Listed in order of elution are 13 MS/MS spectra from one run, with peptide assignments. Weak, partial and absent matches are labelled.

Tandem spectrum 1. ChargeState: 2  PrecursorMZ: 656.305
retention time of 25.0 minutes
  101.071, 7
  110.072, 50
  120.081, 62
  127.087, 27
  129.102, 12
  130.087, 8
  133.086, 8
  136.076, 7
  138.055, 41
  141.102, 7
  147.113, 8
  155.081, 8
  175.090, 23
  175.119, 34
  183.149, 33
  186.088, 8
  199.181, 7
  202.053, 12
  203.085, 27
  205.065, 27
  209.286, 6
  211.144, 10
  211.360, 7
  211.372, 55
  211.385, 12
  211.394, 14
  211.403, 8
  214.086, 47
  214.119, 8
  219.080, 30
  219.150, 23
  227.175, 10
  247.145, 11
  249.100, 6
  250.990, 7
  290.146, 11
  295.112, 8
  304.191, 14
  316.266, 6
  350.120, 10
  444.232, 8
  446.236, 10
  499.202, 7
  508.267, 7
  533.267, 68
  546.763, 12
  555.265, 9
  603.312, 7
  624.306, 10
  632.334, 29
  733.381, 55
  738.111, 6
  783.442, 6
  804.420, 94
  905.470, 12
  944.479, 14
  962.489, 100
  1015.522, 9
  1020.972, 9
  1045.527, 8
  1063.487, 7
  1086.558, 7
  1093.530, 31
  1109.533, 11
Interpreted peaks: 155.081 b2-CH4SO; 175.119 y1; 219.080 b2; 290.146 y2; 350.120 b3; 444.232 y9-H2O 2+; 446.236 y4; 533.267 y5; 624.306 precursor-CH4SO 2+; 632.334 y6; 733.381 y7; 804.420 y8; 905.470 y9; 944.479 y10-H2O; 962.489 y10; 1093.530 y11
Candidate sequences:
#1 AM(ox)MGTATVSGVDR - 80%
#2 AMM(ox)GTATVSGVDR - 20%
Positional isomers that this scan does not fully resolve.
Species: Cupriavidus necator
Neutral mass: 1310.595 Da

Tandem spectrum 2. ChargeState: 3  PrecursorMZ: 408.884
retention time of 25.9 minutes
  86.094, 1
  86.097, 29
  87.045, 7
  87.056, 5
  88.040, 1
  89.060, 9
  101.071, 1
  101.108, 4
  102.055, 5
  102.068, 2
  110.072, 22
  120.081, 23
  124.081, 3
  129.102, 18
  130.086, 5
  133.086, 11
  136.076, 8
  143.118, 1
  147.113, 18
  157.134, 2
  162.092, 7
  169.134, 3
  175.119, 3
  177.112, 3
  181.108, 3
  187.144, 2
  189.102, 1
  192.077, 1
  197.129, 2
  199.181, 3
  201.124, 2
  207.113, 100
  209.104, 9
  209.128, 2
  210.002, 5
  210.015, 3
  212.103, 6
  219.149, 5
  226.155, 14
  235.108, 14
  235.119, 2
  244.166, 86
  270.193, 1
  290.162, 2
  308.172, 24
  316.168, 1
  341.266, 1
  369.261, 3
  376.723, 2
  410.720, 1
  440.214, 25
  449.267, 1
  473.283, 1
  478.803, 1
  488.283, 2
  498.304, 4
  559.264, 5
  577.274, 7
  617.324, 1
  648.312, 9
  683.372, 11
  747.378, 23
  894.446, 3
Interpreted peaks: 86.097 immonium L/I; 87.056 immonium N; 88.040 immonium D; 101.108 immonium K; 110.072 immonium H; 120.081 immonium F; 129.102 y1-H2O; 130.086 y1-NH3; 147.113 y1; 181.108 int AH-CO; 207.113 a2; 209.104 int AH; 212.103 int PN; 226.155 y2-H2O; 235.108 b2; 235.119 int HP; 244.166 y2; 308.172 int VAH; 316.168 b3-H2O; 410.720 y7 2+; 440.214 int PNID; 683.372 y6
Candidate sequences:
#1 SFVAHPNIDPK - 98%
Elemental formula: C56H85N15O16
Monoisotopic mass: 1223.6299 Da
Species: Cupriavidus necator
Neutral mass: 1223.630 Da

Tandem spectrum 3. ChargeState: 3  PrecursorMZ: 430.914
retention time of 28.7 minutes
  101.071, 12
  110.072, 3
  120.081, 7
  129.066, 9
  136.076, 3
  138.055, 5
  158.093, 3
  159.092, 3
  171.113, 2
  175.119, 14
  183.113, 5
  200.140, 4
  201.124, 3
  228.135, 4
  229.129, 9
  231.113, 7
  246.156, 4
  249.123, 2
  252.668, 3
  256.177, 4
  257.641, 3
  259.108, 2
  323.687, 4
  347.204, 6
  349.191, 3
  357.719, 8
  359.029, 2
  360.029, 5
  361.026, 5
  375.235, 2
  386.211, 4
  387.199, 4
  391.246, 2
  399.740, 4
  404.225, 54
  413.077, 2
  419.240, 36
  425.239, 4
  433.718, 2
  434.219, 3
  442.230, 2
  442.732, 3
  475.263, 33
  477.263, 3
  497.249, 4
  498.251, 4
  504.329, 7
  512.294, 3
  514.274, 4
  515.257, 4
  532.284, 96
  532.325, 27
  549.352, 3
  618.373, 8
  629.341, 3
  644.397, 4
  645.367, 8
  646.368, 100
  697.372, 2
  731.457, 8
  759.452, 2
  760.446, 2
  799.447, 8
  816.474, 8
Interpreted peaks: 101.071 int GA-CO; 120.081 b2-NH3 2+; 129.066 int GA; 136.076 immonium Y; 158.093 y1-NH3; 171.113 int IG; 175.119 y1; 200.140 int IN-CO; 228.135 int IN; 229.129 y2-NH3; 246.156 y2; 256.177 b2; 257.641 y6-H2O 2+; 323.687 b5 2+; 347.204 y3; 386.211 y4-H2O; 387.199 y4-NH3; 391.246 a3; 404.225 y4; 419.240 b3; 425.239 precursor-NH3 3+; 475.263 y5; 504.329 a4; 514.274 y6-H2O; 515.257 y6-NH3; 532.284 y6; 532.325 b4; 618.373 a5; 629.341 b5-NH3; 645.367 y7; 646.368 b5; 731.457 a6; 759.452 b6; 799.447 b7-NH3; 816.474 b7
Candidate sequences:
#1 RVYINIGAGTAR - 99%
Elemental formula: C56H95N19O16
Monoisotopic mass: 1289.7204 Da
Species: Cupriavidus necator
Neutral mass: 1289.720 Da

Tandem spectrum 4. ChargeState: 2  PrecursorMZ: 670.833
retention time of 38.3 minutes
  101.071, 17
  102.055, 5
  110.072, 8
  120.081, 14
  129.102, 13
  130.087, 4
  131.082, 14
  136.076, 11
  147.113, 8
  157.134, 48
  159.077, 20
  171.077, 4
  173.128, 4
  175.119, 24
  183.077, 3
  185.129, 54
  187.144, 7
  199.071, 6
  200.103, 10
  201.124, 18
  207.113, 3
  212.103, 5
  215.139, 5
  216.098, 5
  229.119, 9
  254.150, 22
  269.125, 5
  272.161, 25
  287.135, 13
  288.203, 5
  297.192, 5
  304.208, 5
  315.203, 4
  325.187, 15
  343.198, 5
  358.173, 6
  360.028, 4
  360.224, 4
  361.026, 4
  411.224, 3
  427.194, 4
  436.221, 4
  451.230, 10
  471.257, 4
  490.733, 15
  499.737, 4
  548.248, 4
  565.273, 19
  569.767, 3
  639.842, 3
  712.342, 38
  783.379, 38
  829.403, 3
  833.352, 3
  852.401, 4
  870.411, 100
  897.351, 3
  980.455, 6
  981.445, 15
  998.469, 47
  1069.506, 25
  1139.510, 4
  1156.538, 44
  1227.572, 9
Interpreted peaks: 101.071 immonium Q; 102.055 immonium E; 120.081 immonium F; 131.082 int AS-CO; 157.134 a2; 159.077 int AS; 175.119 y1; 185.129 b2; 200.103 int AQ; 216.098 int QS; 254.150 b3-H2O; 272.161 b3; 287.135 y2-NH3; 315.203 a4; 325.187 b4-H2O; 343.198 b4; 358.173 int ASAQ; 427.194 y7-NH3 2+; 451.230 y3; 471.257 b5; 490.733 y8-H2O 2+; 499.737 y8 2+; 548.248 y4-NH3; 565.273 y4; 569.767 y10-H2O 2+; 712.342 y5; 783.379 y6; 852.401 y7-H2O; 870.411 y7; 980.455 y8-H2O; 981.445 y8-NH3; 998.469 y8; 1069.506 y9; 1139.510 y10-NH3; 1156.538 y10; 1227.572 y11
Candidate sequences:
#1 LASAQSAFNFER - 99%
Elemental formula: C59H89N17O19
Monoisotopic mass: 1339.6521 Da
Species: Cupriavidus necator
Neutral mass: 1339.651 Da

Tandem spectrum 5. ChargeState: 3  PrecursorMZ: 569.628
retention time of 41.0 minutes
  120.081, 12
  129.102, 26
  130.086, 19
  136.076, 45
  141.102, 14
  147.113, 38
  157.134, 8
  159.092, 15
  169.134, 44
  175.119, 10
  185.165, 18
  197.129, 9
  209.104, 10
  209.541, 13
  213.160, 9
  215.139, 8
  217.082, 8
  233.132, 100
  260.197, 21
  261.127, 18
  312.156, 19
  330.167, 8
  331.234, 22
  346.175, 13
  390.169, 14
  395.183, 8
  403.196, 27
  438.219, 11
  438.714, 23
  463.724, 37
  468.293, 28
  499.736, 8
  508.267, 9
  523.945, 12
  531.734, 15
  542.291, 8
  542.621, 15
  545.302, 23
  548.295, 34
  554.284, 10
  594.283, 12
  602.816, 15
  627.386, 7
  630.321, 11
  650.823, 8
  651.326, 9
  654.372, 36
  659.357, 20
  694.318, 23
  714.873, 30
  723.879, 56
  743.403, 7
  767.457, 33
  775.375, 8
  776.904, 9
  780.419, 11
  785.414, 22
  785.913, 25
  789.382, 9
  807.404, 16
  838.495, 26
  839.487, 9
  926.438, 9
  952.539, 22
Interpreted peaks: 129.102 y1-H2O; 130.086 y1-NH3; 147.113 y1; 159.092 immonium W; 197.129 b2-CH4SO; 209.104 int HA; 233.132 a2; 260.197 y2; 261.127 b2; 331.234 y3; 390.169 b3; 395.183 int WHA; 468.293 y4; 508.267 int ALWH; 545.302 y9 2+; 548.295 precursor-CH4SO 3+; 554.284 b5-CH4SO; 602.816 y10 2+; 654.372 y5; 659.357 y11 2+; 714.873 y12-H2O 2+; 723.879 y12 2+; 767.457 y6; 780.419 y13 2+; 838.495 y7; 952.539 y8
Candidate sequences:
#1 M(ox)IELDHNALWHALK - 99%
Elemental formula: C77H119N21O21S
Monoisotopic mass: 1705.8610 Da
Species: Cupriavidus necator
Neutral mass: 1705.862 Da

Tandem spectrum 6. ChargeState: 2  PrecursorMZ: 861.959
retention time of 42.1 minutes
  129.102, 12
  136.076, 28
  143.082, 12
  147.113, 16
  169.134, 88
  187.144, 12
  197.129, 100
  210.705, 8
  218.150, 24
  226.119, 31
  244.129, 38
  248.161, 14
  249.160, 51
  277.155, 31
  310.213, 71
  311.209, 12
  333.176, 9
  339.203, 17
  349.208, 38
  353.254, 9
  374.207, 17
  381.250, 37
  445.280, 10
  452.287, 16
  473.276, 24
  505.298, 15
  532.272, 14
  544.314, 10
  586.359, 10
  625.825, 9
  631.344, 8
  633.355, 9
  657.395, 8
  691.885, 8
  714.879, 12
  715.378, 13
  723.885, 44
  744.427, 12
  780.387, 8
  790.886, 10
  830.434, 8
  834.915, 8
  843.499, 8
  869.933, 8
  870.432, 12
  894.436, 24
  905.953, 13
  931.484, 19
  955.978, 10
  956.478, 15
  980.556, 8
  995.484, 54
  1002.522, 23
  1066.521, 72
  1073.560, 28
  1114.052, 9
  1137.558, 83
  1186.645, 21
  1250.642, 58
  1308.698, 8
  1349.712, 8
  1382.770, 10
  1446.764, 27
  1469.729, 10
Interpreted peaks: 129.102 y1-H2O; 136.076 immonium Y; 143.082 int AA; 147.113 y1; 169.134 int PV-CO; 197.129 int PV; 226.119 int AAT-H2O; 244.129 int AAT; 248.161 y2; 249.160 a2; 277.155 b2; 310.213 int LPV; 349.208 y3; 374.207 b3; 381.250 int PVLA; 445.280 a4; 452.287 int PVLAA; 473.276 b4; 505.298 y5; 586.359 b5; 625.825 y12 2+; 633.355 y6; 657.395 b6; 691.885 y14-CH4SO 2+; 714.879 y14-H2O 2+; 715.378 y14-NH3 2+; 723.885 y14 2+; 780.387 y7; 830.434 y8-CH4SO; 894.436 y8; 931.484 y9-CH4SO; 995.484 y9; 1002.522 y10-CH4SO; 1066.521 y10; 1073.560 y11-CH4SO; 1137.558 y11; 1186.645 y12-CH4SO; 1250.642 y12; 1349.712 y13; 1382.770 y14-CH4SO; 1446.764 y14
Candidate sequences:
#1 YLPVLAATNM(ox)QGVTTK - 99%
Elemental formula: C76H127N19O24S
Monoisotopic mass: 1721.9022 Da
Species: Cupriavidus necator
Neutral mass: 1721.903 Da

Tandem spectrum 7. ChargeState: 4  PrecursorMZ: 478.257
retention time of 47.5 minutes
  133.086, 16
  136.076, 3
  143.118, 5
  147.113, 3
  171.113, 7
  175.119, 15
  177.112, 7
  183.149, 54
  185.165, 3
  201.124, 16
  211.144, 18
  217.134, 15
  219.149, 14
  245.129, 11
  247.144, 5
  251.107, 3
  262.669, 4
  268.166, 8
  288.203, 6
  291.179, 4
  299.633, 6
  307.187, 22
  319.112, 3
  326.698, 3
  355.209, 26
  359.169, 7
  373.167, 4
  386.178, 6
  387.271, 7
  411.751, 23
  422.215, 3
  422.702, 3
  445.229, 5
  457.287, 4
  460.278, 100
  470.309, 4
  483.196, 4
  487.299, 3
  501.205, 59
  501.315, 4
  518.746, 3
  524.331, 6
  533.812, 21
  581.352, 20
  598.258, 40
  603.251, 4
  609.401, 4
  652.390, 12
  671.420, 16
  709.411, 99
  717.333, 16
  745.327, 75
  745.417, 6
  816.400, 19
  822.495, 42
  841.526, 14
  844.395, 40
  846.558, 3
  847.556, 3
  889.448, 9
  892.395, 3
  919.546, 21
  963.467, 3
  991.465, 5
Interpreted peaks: 143.118 int LG-CO; 171.113 int LG; 175.119 y1; 183.149 int PL-CO; 211.144 int PL; 217.134 int PF-CO; 219.149 int FV-CO; 245.129 int PF; 247.144 int FV; 251.107 b4 2+; 262.669 y4 2+; 268.166 int PLG; 288.203 y2; 291.179 y5 2+; 299.633 b5 2+; 307.187 y9 3+; 326.698 y6 2+; 355.209 y7 2+; 373.167 b6 2+; 386.178 b3; 387.271 y3; 411.751 y8 2+; 422.702 b7 2+; 460.278 y9 2+; 483.196 b4-H2O; 501.205 b4; 524.331 y4; 533.812 y10 2+; 581.352 y5; 598.258 b5; 652.390 y6; 709.411 y7; 717.333 a6; 745.327 b6; 816.400 a7; 822.495 y8; 844.395 b7; 919.546 y9; 963.467 a8; 991.465 b8
Candidate sequences:
#1 DRNDPFVFPLGAGHVIR - 99%
Elemental formula: C87H132N26O23
Monoisotopic mass: 1908.9959 Da
Species: Cupriavidus necator
Neutral mass: 1908.999 Da

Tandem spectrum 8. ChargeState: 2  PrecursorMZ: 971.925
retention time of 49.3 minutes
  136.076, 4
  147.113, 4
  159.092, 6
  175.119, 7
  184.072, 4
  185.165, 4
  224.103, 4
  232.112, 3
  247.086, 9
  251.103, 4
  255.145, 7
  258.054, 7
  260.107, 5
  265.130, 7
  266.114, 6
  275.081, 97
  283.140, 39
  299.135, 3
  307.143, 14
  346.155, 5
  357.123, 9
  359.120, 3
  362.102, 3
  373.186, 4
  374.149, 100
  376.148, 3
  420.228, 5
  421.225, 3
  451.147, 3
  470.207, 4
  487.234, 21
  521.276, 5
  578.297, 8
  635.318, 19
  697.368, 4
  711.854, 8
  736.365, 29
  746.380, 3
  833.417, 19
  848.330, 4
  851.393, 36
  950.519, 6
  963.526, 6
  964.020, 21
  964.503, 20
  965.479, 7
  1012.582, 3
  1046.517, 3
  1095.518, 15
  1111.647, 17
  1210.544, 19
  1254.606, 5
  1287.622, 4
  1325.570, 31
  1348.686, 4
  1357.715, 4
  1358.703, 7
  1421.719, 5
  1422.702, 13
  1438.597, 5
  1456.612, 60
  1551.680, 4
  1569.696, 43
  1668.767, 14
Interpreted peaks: 147.113 y1; 232.112 int C(cam)V-CO; 247.086 a2; 258.054 b2-NH3; 260.107 int C(cam)V; 275.081 b2; 307.143 y2; 346.155 a3; 357.123 b3-NH3; 362.102 int MDD; 374.149 b3; 420.228 y3; 470.207 b4-NH3; 487.234 b4; 521.276 y4; 578.297 y5; 635.318 y6; 736.365 y7; 848.330 b7; 851.393 y8; 1095.518 y10; 1210.544 y11; 1325.570 y12; 1438.597 y13-H2O; 1456.612 y13; 1551.680 y14-H2O; 1569.696 y14; 1668.767 y15
Candidate sequences:
#1 NC(cam)VIMDDMIDTGGTLC(cam)K - 99%
Elemental formula: C77H131N21O29S4
Monoisotopic mass: 1941.8304 Da
Species: Cupriavidus necator
Neutral mass: 1941.835 Da

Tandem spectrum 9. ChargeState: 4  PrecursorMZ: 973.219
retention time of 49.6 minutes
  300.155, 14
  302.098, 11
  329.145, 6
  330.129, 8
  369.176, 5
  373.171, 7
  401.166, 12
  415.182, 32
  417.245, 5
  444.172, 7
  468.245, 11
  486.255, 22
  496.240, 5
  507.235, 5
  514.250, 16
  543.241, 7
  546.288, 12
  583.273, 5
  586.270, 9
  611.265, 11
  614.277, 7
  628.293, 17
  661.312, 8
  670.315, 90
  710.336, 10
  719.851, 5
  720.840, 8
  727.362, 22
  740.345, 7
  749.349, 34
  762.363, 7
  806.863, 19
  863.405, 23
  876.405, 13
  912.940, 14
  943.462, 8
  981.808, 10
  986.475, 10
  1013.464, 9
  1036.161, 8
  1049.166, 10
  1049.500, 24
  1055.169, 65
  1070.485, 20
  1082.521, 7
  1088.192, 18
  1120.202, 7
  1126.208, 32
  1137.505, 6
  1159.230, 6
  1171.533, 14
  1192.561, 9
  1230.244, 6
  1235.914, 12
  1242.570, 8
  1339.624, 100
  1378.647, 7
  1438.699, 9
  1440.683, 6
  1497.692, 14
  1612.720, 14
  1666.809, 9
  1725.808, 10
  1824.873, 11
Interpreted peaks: 300.155 b3; 302.098 int ADD; 329.145 int DVN; 330.129 int DDV; 373.171 y6-NH3 2+; 401.166 int ADDV; 415.182 b4; 417.245 y3; 444.172 int DDVN; 486.255 a5; 496.240 b5-H2O; 507.235 y8 2+; 514.250 b5; 546.288 y4; 586.270 y10 2+; 611.265 b6-NH3; 628.293 b6; 661.312 y5; 670.315 y12 2+; 710.336 b7-NH3; 720.840 y13 2+; 727.362 b7; 740.345 y14-H2O 2+; 749.349 y14 2+; 762.363 y6; 806.863 y15 2+; 863.405 y16 2+; 876.405 y7; 912.940 y17 2+; 943.462 y26 3+; 981.808 y27 3+; 986.475 y18 2+; 1013.464 y8; 1036.161 y28 3+; 1055.169 y29 3+; 1070.485 y9; 1088.192 y30 3+; 1126.208 y31 3+; 1159.230 y32 3+; 1171.533 y10; 1235.914 y34 3+; 1242.570 y11; 1339.624 y12; 1440.683 y13; 1497.692 y14; 1612.720 y15; 1725.808 y16; 1824.873 y17
Candidate sequences:
#1 LADDVNVGYDSINRGESLFVLDGTPATGHNTDEIER - 99%
Elemental formula: C165H257N47O62
Monoisotopic mass: 3888.8402 Da
Species: Cupriavidus necator
Neutral mass: 3888.847 Da

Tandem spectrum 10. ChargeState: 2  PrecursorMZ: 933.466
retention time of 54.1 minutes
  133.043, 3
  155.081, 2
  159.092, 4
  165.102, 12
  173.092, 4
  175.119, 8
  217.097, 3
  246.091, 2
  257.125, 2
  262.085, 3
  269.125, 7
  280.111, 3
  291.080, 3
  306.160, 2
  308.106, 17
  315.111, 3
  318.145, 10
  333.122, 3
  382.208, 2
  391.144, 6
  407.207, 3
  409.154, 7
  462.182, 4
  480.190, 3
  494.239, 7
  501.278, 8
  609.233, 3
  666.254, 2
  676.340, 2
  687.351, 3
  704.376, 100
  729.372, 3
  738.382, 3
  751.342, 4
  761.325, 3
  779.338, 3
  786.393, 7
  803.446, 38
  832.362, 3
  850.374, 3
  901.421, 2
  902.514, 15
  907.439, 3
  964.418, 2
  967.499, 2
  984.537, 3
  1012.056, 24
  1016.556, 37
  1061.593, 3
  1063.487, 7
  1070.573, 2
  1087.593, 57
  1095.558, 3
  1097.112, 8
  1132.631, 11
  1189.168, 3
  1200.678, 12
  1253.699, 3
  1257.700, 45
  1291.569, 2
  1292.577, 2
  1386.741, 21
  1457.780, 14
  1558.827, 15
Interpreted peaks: 133.043 immonium C(cam); 155.081 int TA-H2O; 173.092 int TA; 175.119 y1; 262.085 int C(cam)T; 280.111 a2; 306.160 y2; 308.106 b2; 315.111 int C(cam)TA-H2O; 333.122 int C(cam)TA; 391.144 b3-H2O; 407.207 y3; 409.154 b3; 462.182 b4-H2O; 480.190 b4; 494.239 y4; 609.233 b5; 666.254 b6; 687.351 y6-NH3; 704.376 y6; 751.342 a7; 761.325 b7-H2O; 779.338 b7; 803.446 y7; 832.362 b8-H2O; 850.374 b8; 902.514 y8; 964.418 b9; 1016.556 y9; 1063.487 b10; 1070.573 y10-NH3; 1087.593 y10; 1200.678 y11; 1257.700 y12; 1386.741 y13; 1457.780 y14; 1558.827 y15
Candidate sequences:
#1 FC(cam)TAEGLANVVPLSTMR - 99%
Elemental formula: C80H132N22O25S2
Monoisotopic mass: 1864.9175 Da
Species: Cupriavidus necator
Neutral mass: 1864.917 Da

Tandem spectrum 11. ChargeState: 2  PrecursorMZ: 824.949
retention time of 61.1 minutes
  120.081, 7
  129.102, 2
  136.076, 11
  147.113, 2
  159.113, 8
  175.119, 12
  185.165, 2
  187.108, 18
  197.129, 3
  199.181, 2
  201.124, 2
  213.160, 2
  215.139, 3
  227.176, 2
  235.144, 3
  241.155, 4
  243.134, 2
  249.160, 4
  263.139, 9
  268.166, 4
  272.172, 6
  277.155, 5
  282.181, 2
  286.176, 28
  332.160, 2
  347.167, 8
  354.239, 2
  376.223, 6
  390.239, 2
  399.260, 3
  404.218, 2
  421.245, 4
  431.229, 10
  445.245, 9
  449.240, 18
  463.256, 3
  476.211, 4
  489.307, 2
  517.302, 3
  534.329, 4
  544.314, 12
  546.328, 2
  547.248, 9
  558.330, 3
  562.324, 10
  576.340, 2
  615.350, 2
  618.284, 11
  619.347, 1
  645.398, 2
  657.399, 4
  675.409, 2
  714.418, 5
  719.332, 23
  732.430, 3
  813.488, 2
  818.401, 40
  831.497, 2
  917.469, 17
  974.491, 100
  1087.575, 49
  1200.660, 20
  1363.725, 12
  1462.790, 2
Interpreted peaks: 136.076 immonium Y; 159.113 a2; 175.119 y1; 187.108 b2; 199.181 int LL-CO; 201.124 int VT; 227.176 int LL; 235.144 int VY-CO; 249.160 int YL-CO; 263.139 int VY; 268.166 b3-H2O; 277.155 int YL; 286.176 b3; 347.167 y3; 376.223 int VYL; 390.239 int YLL; 421.245 a4; 431.229 b4-H2O; 449.240 b4; 476.211 y4; 489.307 int VYLL; 534.329 a5; 544.314 b5-H2O; 547.248 y5; 562.324 b5; 618.284 y6; 657.399 b6-H2O; 675.409 b6; 714.418 b7-H2O; 719.332 y7; 732.430 b7; 813.488 b8-H2O; 818.401 y8; 831.497 b8; 917.469 y9; 974.491 y10; 1087.575 y11; 1200.660 y12; 1363.725 y13; 1462.790 y14
Candidate sequences:
#1 SVVYLLGVVTAAEGDR - 99%
Elemental formula: C73H121N19O24
Monoisotopic mass: 1647.8832 Da
Species: Cupriavidus necator
Neutral mass: 1647.883 Da

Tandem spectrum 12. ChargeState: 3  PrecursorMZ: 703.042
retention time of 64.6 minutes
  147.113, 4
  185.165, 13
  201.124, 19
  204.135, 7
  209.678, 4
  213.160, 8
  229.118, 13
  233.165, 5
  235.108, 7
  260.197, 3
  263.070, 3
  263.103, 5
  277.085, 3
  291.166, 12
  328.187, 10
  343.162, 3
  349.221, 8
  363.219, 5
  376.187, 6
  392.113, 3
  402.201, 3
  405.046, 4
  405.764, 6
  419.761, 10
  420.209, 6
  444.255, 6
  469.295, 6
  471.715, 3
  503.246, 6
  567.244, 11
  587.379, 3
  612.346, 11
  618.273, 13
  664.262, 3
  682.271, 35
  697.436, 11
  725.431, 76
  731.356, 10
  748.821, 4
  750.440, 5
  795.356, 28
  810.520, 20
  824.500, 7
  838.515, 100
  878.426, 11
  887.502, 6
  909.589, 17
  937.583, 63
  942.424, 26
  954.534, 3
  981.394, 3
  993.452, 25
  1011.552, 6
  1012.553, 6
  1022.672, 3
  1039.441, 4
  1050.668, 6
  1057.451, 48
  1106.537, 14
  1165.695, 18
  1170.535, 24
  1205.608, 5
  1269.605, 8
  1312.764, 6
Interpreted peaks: 147.113 y1; 185.165 int IV-CO; 201.124 int DL-CO; 204.135 y2; 213.160 int IV; 229.118 int DL; 235.108 int DF-CO; 263.070 int DM(ox); 263.103 int DF; 277.085 int M(ox)E; 291.166 y3; 328.187 int VID; 343.162 int DLGG; 363.219 b7 2+; 376.187 int IDF; 392.113 int DM(ox)E; 402.201 y4-H2O; 419.761 b8 2+; 420.209 y4; 469.295 b9 2+; 471.715 y8 2+; 503.246 y5-CH4SO; 567.244 y5; 612.346 b6; 618.273 y6-CH4SO; 664.262 y6-H2O; 682.271 y6; 697.436 a7; 725.431 b7; 731.356 y7-CH4SO; 795.356 y7; 810.520 a8; 838.515 b8; 878.426 y8-CH4SO; 909.589 a9; 937.583 b9; 942.424 y8; 993.452 y9-CH4SO; 1022.672 a10; 1039.441 y9-H2O; 1050.668 b10; 1057.451 y9; 1106.537 y10-CH4SO; 1165.695 b11; 1170.535 y10; 1205.608 y11-CH4SO; 1269.605 y11; 1312.764 b12
Candidate sequences:
#1 LRDLGGLIVIDFIDM(ox)ESGK - 99%
Elemental formula: C93H155N23O30S
Monoisotopic mass: 2106.1031 Da
Species: Cupriavidus necator
Neutral mass: 2106.104 Da

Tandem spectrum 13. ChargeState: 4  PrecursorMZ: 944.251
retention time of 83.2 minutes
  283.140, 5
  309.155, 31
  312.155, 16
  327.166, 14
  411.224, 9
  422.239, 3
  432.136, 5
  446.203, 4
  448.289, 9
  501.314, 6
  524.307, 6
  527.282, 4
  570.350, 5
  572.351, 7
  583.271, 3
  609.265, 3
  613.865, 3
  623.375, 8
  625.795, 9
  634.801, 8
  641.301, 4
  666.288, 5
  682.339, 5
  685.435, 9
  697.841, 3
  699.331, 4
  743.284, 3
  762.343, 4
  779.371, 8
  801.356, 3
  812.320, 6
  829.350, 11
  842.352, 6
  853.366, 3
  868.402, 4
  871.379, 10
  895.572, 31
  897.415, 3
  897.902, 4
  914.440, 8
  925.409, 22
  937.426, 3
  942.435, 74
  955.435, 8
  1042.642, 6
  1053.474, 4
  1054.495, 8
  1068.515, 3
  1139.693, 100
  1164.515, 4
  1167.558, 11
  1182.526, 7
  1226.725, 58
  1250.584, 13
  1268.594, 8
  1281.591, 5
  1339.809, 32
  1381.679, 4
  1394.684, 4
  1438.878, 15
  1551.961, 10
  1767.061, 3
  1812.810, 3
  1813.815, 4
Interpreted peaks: 283.140 int PAN; 309.155 int PQT-H2O; 312.155 int DPV; 327.166 int PQT; 411.224 int PVDV; 446.203 b4; 448.289 y9 2+; 501.314 y5; 524.307 int PVDVL; 527.282 int PQTLS; 570.350 y11 2+; 572.351 y6; 609.265 b5; 613.865 y12 2+; 623.375 int PVDVLV; 666.288 b6; 685.435 y7; 801.356 a7; 812.320 b7-NH3; 829.350 b7; 895.572 y9; 914.440 a8; 925.409 b8-NH3; 942.435 b8; 1042.642 y10; 1139.693 y11; 1226.725 y12; 1250.584 b11-H2O; 1268.594 b11; 1339.809 y13; 1381.679 b12; 1438.878 y14; 1551.961 y15; 1812.810 b17; 1813.815 b17 isotope
Candidate sequences:
#1 YPANYGYIPQTLSGDGDPVDVLVLSPFPILAGAVVR - 99%
Elemental formula: C176H269N41O51
Monoisotopic mass: 3772.9716 Da
Species: Cupriavidus necator
Neutral mass: 3772.975 Da

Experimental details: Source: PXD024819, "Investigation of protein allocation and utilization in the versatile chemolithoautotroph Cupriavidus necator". Source organism: Cupriavidus necator H16. Conditions of this sample: strain: H16 (DSM 428); genome: GCA_000009285.2; material: whole cells; setting: chemostat steady state; medium: minimal medium, ammonium limitation (fructose carbon source); dilution rate: 0.25 per hour. For digestion, trypsin was used. Setup: Q Exactive HF, HCD.